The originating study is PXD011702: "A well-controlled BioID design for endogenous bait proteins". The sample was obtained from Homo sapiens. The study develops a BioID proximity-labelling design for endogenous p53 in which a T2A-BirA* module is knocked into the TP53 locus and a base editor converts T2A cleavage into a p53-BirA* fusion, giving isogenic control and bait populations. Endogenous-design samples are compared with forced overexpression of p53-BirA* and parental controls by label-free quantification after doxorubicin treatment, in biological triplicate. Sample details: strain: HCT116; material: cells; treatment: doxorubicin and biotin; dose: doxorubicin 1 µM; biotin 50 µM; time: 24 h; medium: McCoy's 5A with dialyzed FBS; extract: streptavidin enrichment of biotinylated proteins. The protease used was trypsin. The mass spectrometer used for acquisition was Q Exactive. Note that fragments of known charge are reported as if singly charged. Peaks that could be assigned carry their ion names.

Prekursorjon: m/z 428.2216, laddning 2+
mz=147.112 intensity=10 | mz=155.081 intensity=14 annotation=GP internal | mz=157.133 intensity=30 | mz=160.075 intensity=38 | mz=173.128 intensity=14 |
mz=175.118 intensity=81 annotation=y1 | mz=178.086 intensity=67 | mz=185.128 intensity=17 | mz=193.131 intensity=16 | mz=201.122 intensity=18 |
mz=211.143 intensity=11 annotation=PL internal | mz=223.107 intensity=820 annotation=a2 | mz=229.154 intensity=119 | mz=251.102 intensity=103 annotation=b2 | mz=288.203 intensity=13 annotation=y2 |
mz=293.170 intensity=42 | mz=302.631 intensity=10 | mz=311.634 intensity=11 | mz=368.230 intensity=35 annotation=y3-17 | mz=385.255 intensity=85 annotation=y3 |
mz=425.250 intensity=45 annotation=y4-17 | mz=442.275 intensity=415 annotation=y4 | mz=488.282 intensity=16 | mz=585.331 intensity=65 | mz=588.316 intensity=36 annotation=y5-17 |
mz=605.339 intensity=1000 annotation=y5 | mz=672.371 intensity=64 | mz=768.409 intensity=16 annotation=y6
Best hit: SYYGPLR
Estimated confidence: secure, 99%
Precursor mass error: -0.0 ppm
Matched intensity: 83%
Protein: Serine/arginine-rich splicing factor 7 (SRSF7, Q16629)
Protein's organism: Homo sapiens
Precursor neutral mass: 854.429 Da
Specificity: one end was not made by the enzyme
Order taken from the database: none